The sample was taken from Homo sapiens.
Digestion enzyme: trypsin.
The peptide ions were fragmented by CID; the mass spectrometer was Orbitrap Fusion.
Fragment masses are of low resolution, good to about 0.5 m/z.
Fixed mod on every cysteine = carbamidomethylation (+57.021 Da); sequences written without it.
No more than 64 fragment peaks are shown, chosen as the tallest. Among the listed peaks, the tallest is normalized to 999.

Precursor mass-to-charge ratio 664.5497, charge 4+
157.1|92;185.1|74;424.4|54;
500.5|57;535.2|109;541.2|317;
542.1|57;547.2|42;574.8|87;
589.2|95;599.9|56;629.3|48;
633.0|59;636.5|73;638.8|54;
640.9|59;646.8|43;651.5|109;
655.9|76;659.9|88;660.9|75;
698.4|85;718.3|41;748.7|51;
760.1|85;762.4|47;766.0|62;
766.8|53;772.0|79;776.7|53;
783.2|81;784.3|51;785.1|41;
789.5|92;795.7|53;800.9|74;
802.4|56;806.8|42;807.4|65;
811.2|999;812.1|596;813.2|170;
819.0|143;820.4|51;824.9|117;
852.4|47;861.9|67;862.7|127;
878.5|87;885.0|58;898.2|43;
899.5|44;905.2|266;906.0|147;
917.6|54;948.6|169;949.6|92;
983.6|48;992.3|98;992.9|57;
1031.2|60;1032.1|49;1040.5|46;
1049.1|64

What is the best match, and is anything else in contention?
* ALASSENSSSTPEECEEMSEKPKK, probability 0.99

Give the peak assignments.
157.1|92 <a2>;185.1|74 <b2>;424.4|54 <?>;
500.5|57 <y4>;535.2|109 <?>;541.2|317 <y13^3 or b6-18>;
542.1|57 <?>;547.2|42 <?>;574.8|87 <y14^3>;
589.2|95 <?>;599.9|56 <?>;629.3|48 <y5>;
633.0|59 <?>;636.5|73 <?>;638.8|54 <?>;
640.9|59 <?>;646.8|43 <?>;651.5|109 <?>;
655.9|76 <?>;659.9|88 <?>;660.9|75 <?>;
698.4|85 <?>;718.3|41 <?>;748.7|51 <?>;
760.1|85 <?>;762.4|47 <y12^2>;766.0|62 <?>;
766.8|53 <?>;772.0|79 <?>;776.7|53 <?>;
783.2|81 <?>;784.3|51 <?>;785.1|41 <?>;
789.5|92 <?>;795.7|53 <?>;800.9|74 <?>;
802.4|56 <?>;806.8|42 <?>;807.4|65 <?>;
811.2|999 <y13^2>;812.1|596 <?>;813.2|170 <?>;
819.0|143 <?>;820.4|51 <?>;824.9|117 <?>;
852.4|47 <?>;861.9|67 <?>;862.7|127 <?>;
878.5|87 <?>;885.0|58 <?>;898.2|43 <?>;
899.5|44 <?>;905.2|266 <y15^2 or b17^2>;906.0|147 <?>;
917.6|54 <?>;948.6|169 <y16^2>;949.6|92 <?>;
983.6|48 <?>;992.3|98 <y17^2>;992.9|57 <?>;
1031.2|60 <?>;1032.1|49 <?>;1040.5|46 <?>;
1049.1|64 <y18^2>

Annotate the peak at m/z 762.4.
For m/z 762.4, the assignment is y12^2: the last 12 residues (EECEEMSEKPKK), charge 2+.